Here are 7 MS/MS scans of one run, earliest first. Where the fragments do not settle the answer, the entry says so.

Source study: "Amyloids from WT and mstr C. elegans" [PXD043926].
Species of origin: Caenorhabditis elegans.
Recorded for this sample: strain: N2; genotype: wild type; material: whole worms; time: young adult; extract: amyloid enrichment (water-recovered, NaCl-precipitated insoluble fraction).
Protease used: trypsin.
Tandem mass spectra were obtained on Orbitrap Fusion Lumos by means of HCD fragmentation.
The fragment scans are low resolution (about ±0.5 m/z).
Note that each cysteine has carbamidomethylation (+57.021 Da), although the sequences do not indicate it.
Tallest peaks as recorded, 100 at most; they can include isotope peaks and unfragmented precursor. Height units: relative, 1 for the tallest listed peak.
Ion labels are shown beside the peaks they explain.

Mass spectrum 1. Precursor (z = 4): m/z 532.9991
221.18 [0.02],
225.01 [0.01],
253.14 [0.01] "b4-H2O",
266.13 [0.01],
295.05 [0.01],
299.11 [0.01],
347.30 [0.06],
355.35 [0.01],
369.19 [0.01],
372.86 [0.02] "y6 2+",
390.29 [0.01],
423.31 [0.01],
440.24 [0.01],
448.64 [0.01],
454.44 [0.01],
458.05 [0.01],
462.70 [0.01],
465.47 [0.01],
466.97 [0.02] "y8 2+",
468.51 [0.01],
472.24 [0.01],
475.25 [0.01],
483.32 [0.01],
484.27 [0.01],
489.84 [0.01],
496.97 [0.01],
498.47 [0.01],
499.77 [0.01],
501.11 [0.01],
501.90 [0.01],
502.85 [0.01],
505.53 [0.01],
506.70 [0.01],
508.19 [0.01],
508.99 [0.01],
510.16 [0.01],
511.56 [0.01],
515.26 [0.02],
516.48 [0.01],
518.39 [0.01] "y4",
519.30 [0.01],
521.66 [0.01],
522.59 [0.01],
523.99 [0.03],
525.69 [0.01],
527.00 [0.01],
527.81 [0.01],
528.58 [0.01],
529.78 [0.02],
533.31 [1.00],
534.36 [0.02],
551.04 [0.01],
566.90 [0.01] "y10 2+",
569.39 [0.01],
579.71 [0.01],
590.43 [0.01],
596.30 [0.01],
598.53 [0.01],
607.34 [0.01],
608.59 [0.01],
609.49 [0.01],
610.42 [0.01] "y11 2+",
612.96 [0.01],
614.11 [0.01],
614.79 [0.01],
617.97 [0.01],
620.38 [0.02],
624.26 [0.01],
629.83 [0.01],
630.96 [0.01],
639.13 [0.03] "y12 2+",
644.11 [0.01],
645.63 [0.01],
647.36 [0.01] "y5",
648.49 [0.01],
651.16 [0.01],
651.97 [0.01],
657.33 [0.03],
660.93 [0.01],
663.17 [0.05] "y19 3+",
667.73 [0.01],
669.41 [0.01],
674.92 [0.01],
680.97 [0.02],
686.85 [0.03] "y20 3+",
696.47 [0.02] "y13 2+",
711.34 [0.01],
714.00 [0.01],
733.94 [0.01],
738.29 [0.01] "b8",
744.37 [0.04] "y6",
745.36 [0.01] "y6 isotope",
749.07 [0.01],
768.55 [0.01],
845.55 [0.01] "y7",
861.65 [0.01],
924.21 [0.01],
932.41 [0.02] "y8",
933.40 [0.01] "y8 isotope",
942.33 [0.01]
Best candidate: AAGAHSNEN[Deamidated]GSSISTPEKKDQ (90%)

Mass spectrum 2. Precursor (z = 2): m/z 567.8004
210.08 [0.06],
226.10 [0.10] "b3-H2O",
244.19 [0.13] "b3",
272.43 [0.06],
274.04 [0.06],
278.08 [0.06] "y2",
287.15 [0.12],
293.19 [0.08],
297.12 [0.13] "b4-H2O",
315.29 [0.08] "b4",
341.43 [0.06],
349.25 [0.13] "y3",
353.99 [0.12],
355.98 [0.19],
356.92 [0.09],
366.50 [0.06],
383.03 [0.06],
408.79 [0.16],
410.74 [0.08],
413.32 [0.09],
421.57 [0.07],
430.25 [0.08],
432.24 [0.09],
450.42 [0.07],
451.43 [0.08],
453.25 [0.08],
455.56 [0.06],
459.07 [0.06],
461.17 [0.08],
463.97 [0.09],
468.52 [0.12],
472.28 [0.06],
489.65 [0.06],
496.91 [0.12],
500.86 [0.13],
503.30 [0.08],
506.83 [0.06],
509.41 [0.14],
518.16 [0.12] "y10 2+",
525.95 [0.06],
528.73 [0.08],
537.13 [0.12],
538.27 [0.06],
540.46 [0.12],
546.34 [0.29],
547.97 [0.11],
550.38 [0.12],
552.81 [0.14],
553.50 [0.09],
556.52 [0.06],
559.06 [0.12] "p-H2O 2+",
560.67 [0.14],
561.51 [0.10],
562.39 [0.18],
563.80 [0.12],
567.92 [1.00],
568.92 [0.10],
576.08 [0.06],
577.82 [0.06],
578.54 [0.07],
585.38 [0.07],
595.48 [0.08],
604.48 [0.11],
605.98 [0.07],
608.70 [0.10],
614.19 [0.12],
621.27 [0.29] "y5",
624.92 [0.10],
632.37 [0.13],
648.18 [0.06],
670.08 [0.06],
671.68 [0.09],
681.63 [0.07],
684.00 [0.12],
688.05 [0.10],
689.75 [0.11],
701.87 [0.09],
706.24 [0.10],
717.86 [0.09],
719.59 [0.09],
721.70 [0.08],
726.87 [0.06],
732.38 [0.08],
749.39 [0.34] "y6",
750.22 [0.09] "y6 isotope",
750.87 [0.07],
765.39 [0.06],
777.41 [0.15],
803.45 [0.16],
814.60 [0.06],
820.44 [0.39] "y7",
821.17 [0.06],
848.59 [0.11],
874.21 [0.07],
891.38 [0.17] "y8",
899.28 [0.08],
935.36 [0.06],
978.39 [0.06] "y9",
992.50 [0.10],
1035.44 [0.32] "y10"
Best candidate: VGSAAQTK[Carbamyl]AMK (75%) / VGSAAQTKAMK[Carbamyl] (10%) / anything else (15%)
Positional isomers that this scan does not fully resolve.

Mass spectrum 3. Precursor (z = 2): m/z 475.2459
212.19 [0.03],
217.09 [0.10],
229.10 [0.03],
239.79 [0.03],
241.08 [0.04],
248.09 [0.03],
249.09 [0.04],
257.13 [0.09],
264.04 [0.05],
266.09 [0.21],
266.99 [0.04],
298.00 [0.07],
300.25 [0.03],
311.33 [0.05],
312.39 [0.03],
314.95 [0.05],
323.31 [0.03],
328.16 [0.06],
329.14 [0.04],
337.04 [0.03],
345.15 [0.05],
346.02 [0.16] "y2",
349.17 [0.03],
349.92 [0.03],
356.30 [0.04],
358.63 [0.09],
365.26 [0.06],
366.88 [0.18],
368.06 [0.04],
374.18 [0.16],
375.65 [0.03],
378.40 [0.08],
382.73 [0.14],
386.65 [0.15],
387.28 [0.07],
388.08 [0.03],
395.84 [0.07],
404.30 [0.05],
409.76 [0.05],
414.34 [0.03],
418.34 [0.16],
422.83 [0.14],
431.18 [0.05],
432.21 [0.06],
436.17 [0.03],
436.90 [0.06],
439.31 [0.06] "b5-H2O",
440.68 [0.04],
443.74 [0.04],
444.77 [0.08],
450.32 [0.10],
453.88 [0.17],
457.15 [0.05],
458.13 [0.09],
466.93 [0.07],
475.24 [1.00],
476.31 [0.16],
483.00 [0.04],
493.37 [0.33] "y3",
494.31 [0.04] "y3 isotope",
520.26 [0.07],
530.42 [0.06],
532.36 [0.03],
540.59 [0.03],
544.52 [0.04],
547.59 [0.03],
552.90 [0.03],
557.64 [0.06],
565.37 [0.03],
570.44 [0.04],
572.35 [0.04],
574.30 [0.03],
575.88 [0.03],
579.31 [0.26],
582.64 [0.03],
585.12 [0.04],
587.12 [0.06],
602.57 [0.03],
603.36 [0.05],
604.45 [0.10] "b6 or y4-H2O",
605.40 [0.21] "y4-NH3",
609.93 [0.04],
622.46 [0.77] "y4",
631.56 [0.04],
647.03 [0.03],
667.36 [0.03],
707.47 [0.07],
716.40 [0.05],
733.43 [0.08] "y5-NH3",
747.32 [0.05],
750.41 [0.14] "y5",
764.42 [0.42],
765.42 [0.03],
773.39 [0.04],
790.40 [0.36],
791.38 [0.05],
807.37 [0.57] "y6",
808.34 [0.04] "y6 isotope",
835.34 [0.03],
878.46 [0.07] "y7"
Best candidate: AAGQEFK[Carbamyl]R (90%)

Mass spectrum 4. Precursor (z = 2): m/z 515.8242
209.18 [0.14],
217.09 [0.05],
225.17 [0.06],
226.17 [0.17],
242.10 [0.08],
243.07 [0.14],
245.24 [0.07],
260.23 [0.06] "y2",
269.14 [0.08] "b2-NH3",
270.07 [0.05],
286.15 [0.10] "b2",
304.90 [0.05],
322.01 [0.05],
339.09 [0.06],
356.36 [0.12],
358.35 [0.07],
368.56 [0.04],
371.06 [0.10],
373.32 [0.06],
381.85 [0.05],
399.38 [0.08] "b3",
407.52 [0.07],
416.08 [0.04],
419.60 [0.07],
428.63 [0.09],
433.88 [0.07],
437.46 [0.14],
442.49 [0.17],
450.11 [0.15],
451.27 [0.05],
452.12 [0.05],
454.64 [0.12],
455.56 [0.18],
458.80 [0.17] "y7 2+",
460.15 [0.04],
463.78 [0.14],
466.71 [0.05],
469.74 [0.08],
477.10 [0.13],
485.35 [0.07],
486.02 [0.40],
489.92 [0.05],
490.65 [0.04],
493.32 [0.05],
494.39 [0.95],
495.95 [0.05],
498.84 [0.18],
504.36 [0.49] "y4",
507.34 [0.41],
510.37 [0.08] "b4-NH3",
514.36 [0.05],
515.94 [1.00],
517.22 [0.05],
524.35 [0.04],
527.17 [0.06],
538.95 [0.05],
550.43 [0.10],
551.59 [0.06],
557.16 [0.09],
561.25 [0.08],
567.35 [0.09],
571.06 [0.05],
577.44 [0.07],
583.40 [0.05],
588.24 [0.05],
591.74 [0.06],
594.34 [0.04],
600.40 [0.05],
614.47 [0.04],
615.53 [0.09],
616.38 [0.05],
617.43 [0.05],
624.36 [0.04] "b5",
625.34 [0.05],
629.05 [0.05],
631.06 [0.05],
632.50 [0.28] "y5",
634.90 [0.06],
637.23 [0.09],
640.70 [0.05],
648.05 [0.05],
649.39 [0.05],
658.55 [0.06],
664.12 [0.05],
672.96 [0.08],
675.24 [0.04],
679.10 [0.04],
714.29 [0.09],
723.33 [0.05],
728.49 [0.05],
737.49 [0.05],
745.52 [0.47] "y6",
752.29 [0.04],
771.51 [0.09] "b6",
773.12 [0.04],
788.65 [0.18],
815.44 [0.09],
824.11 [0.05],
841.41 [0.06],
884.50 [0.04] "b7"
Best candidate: NK[Carbamyl]LKPFLK (85%) / anything else (15%)

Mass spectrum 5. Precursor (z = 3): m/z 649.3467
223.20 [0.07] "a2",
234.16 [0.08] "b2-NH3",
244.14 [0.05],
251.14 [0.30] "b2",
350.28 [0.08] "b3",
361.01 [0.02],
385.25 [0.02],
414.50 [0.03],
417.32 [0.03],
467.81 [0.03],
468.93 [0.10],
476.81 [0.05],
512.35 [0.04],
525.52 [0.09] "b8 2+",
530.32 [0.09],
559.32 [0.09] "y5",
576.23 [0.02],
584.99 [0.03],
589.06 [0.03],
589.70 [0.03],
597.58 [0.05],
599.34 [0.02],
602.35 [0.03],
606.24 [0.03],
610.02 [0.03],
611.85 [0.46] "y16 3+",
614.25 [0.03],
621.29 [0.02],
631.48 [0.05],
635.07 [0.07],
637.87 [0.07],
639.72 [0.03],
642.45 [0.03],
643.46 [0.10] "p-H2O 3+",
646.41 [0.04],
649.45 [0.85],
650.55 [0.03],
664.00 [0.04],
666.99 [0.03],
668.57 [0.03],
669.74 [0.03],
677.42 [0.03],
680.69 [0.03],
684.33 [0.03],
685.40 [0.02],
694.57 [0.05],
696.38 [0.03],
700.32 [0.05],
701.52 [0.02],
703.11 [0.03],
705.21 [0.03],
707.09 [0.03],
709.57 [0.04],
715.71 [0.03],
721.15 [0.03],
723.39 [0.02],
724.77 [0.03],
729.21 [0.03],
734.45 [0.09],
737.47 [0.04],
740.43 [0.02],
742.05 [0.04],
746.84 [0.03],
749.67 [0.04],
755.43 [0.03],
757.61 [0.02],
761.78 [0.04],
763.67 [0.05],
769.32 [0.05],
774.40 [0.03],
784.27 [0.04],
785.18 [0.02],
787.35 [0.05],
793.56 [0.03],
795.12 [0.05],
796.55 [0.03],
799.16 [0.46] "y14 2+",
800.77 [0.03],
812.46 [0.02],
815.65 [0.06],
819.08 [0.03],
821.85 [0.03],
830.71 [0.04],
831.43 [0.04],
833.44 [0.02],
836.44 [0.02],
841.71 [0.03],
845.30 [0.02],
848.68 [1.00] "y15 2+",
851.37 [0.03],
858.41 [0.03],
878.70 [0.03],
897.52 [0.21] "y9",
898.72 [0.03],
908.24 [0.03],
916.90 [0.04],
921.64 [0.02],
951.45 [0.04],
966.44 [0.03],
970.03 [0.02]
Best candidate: LHVEWLRN[Deamidated]GAPLPEASR (98%)

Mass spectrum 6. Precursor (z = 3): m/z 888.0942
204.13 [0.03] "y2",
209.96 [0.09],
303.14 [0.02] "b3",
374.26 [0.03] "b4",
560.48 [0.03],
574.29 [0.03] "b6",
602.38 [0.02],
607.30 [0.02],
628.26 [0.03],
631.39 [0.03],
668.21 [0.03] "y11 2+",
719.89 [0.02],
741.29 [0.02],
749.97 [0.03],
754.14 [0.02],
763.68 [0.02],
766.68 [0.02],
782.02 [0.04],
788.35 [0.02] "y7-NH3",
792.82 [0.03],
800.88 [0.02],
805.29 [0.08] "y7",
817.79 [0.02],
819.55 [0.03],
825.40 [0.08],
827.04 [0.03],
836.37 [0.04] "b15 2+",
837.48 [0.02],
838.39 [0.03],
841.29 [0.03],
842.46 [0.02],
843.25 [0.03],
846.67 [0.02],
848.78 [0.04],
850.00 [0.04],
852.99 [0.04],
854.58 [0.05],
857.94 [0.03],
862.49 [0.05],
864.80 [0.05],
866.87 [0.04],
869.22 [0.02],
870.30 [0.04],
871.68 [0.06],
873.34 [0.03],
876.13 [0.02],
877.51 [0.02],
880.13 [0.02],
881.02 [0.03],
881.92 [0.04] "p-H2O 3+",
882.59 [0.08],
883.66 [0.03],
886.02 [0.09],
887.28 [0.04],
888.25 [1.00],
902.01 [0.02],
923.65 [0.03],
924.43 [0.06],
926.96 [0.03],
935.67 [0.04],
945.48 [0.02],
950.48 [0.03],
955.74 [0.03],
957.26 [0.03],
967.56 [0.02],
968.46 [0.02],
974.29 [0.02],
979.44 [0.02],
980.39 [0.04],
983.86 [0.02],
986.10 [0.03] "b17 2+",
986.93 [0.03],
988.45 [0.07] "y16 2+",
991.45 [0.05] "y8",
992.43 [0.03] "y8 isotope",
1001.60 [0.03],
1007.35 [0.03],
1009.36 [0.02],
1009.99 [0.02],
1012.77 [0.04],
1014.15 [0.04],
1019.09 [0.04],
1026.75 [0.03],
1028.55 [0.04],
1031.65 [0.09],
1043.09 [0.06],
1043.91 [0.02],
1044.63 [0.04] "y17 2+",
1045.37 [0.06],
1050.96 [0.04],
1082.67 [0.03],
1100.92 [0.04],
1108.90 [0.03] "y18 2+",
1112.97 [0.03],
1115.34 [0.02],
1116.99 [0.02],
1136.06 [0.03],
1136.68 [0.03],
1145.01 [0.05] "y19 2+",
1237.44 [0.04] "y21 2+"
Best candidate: TSNAAELKYFSDNTKWNMENLGK as its M+1 isotope (98%)

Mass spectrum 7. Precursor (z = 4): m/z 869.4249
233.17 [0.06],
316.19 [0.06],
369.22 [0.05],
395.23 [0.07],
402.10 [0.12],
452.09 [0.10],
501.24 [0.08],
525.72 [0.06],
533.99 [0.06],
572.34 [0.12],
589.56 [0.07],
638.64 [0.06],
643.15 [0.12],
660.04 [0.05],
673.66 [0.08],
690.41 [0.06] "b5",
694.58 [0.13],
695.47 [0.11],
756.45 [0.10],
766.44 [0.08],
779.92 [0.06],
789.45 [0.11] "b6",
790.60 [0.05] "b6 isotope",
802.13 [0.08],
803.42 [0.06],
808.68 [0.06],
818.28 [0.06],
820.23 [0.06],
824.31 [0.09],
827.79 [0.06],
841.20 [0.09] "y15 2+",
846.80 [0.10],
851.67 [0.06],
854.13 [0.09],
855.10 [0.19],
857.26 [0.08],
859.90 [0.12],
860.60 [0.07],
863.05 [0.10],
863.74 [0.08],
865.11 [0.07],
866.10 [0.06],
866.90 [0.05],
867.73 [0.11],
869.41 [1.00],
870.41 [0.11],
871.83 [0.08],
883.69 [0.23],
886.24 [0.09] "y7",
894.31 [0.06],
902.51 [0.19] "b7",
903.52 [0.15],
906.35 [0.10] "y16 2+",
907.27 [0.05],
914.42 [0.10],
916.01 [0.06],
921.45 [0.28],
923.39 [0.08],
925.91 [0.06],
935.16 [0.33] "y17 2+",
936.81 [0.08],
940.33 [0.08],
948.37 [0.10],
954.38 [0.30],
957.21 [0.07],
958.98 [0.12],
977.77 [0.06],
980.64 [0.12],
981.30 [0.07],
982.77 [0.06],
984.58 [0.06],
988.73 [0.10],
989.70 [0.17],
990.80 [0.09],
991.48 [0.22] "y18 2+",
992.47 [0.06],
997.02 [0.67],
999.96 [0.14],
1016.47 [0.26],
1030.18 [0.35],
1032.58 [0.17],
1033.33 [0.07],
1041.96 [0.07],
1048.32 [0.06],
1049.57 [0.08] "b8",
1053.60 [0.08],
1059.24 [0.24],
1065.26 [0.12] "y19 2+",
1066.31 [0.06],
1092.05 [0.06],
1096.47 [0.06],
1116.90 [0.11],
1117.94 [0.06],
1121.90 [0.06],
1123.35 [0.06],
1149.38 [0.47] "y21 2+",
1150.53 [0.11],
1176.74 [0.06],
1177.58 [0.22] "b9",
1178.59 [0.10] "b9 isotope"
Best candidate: FRCPEVLFQPAFIGMEGAGIHETTYQSIM[Oxidation]K as its M+1 isotope (80%) / anything else (20%)